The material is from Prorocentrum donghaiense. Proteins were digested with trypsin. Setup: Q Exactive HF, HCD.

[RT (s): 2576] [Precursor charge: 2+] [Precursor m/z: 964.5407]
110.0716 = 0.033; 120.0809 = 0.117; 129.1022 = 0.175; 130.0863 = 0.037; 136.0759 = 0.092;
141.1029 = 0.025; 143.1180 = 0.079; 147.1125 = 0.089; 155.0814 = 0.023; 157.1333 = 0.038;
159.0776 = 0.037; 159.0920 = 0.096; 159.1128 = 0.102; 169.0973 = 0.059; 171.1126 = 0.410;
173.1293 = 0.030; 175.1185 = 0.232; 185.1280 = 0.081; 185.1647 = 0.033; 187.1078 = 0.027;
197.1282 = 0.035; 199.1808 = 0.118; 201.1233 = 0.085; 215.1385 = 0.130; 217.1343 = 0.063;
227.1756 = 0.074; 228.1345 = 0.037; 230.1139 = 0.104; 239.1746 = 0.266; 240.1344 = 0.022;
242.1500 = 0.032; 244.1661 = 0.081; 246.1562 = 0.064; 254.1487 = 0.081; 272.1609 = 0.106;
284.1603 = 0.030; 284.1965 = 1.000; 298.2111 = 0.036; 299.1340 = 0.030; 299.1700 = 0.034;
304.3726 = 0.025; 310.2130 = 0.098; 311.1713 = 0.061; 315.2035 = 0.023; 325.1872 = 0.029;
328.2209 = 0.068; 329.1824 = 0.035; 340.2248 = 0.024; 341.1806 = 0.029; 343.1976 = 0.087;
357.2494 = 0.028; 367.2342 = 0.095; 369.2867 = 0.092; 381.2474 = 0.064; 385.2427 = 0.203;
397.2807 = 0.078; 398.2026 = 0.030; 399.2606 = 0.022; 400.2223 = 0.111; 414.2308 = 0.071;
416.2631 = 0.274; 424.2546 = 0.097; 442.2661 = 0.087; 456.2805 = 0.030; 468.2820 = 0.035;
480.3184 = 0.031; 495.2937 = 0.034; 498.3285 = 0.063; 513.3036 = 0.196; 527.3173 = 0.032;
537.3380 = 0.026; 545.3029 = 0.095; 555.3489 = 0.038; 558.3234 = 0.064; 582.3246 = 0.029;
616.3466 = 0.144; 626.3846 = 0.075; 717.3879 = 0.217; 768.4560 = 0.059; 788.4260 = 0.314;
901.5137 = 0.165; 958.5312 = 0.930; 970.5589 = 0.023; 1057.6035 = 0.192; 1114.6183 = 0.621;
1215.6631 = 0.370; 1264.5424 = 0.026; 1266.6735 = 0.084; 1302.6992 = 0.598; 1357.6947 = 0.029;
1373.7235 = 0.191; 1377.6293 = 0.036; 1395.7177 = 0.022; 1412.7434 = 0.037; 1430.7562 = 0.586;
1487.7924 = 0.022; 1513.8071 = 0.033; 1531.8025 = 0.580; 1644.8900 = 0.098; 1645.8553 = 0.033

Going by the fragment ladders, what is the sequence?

Precursor (2+) at m/z 964.5407: neutral mass 1927.067 Da.

Reading the y ions from the C-terminus, with water plus a proton (19.018) as the start:
y1 175.1185: +156.1007 = R
y2 246.1562: +71.0377 = A
y4 416.2631: +170.1069 = perhaps A + V, or G + L/I (order unknown)
y5 545.3029: +129.0398 = E
y6 616.3466: +71.0437 = A
y7 717.3879: +101.0413 = T
y8 788.4260: +71.0381 = A
y9 901.5137: +113.0877 = L/I
y10 958.5312: +57.0175 = G
y11 1057.6035: +99.0723 = V
y12 1114.6183: +57.0148 = G
y13 1215.6631: +101.0448 = T
y14 1302.6992: +87.0361 = S
y 1430.7562: +128.0570 = perhaps Q, or A + G (order unknown)
y 1531.8025: +101.0463 = T
y 1644.8900: +113.0875 = L/I
What remains between the final y ion and the whole peptide (MH+)? 283.18 = an open gap

b series (read from the N-terminus; start 1.007, a proton):
b2 171.1126: +170.1053 = perhaps A + V, or G + L/I (order unknown)
b3 284.1965: +113.0839 = L/I
b4 397.2807: +113.0842 = L/I
b5 498.3285: +101.0478 = T
b6 555.3489: +57.0204 = G
b7 626.3846: +71.0357 = A
b 970.5589: +344.1743 = an open gap

So far the sequence reads (170.1053 Da)LLTGASTGVGLATAE(170.1069 Da)AR, with masses in place of the unread parts. Leu and Ile weigh the same, so both are written L.

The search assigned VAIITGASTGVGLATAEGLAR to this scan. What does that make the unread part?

VA accounts for the 170.1053 gap (calc. 170.106).
GL accounts for the 170.1069 gap (calc. 170.106).
Whole peptide: calculated 1927.074 Da, measured 1927.067.

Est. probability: 0.99
Peak assignments:
143.1180,a(2)
157.1333,int(AI-CO)
159.0776,int(TG)
171.1126,b(2)
175.1185,y(1)
185.1280,int(AI)
197.1282,int(IT-H2O)
199.1808,int(II-CO)
215.1385,int(IT)
227.1756,int(II)
230.1139,int(TGA)
242.1500,int(GLA)
246.1562,y(2)
254.1487,int(ITG-H2O)
272.1609,int(ITG)
284.1965,b(3)
298.2111,int(AII)
310.2130,int(IIT-H2O)
328.2209,int(IIT)
343.1976,int(ITGA)
369.2867,a(4)
385.2427,int(IITG)
397.2807,b(4)
399.2606,int(AIIT)
416.2631,y(4)
480.3184,b(5)-H2O
498.3285,b(5)
537.3380,b(6)-H2O
545.3029,y(5)
555.3489,b(6)
616.3466,y(6)
626.3846,b(7)
717.3879,y(7)
788.4260,y(8)
901.5137,y(9)
958.5312,y(10)
970.5589,b(11)
1057.6035,y(11)
1114.6183,y(12)
1215.6631,y(13)
1302.6992,y(14)
1412.7434,y(16)-H2O
1430.7562,y(16)
1513.8071,y(17)-H2O
1531.8025,y(17)
1644.8900,y(18)